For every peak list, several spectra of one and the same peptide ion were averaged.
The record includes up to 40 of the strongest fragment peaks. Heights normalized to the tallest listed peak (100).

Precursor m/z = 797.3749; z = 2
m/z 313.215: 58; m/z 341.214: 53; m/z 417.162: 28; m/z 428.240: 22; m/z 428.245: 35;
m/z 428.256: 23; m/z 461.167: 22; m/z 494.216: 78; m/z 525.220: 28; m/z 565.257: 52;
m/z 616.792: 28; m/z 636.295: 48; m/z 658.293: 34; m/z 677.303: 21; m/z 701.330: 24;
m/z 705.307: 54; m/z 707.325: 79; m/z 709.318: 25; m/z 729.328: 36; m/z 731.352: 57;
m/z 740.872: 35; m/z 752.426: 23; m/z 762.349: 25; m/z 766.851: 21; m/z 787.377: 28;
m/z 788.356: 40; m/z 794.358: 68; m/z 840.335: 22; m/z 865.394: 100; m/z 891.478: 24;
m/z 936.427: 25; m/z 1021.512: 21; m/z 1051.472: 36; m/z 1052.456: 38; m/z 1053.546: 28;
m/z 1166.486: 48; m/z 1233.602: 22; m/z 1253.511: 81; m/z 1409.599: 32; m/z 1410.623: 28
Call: AIGVSDDAASAAASMEK
Est. probability: 0.99
Formula: C64H108N18O27S
Theoretical neutral mass: 1592.7352 Da
Share of listed intensity explained: 67%
Backbone bonds with an ion: 11 of 16
Peak assignments:
  313.215 a4
  341.214 b4
  417.162 internal-VSDD
  428.245 b5
  494.216 y4
  565.257 y5
  636.295 y6
  658.293 b7
  701.330 a8
  705.307 y15++
  707.325 y7
  729.328 b8
  788.356 p-H2O++
  794.358 y8
  865.394 y9
  936.427 y10
  1051.472 y11
  1166.486 y12
  1253.511 y13
  1409.599 y15
  1410.623 y15 isotope

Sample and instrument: The sample is from Zea mays. The technique used to fragment the peptides was CID.